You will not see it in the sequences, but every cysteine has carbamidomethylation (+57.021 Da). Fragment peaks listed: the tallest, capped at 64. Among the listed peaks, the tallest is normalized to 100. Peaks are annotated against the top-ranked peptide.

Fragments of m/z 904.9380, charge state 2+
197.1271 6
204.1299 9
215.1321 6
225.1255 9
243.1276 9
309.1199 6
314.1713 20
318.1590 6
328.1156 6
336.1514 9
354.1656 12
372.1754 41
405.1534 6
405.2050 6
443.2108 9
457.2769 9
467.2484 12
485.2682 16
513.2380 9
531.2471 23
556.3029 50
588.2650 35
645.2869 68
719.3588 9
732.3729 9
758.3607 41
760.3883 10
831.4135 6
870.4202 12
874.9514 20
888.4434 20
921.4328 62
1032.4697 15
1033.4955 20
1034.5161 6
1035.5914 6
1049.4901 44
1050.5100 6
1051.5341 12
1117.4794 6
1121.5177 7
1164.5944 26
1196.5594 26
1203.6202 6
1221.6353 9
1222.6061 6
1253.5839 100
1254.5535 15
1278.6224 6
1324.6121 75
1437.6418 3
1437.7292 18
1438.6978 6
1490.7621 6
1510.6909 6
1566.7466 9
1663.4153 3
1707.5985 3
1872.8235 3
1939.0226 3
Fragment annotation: 531.2471: y5; 588.2650: y6; 645.2869: y7; 758.3607: y8; 921.4328: y9; 1049.4901: y10; 1196.5594: y11; 1253.5839: y12; 1324.6121: y13; 1437.7292: y14; 719.3588: y14 2+; 1566.7466: y15; 372.1754: b3; 485.2682: b4; 556.3029: b5; 760.3883: b7; 888.4434: b8; 1164.5944: b10; 1221.6353: b11; 1278.6224: b12; 513.2380: y5-H2O; 1032.4697: y10-NH3; 831.4135: y16-H2O 2+; 225.1255: b2-H2O; 354.1656: b3-H2O; 467.2484: b4-H2O; 870.4202: b8-H2O; 1033.4955: b9-H2O; 1203.6202: b11-H2O; 314.1713: internal ELA; 328.1156: internal PDD
Best match: ELELAGFQYLGGPDDGK [0.99]
Elemental formula: C81H121N19O28
Calculated mass: 1807.8628 Da
Explained intensity: 80%
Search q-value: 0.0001
Measured neutral mass: 1807.861 Da

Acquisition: Sample origin: Arabidopsis thaliana. The peptides come from proteins digested with trypsin. Spectra were acquired on TripleTOF 5600.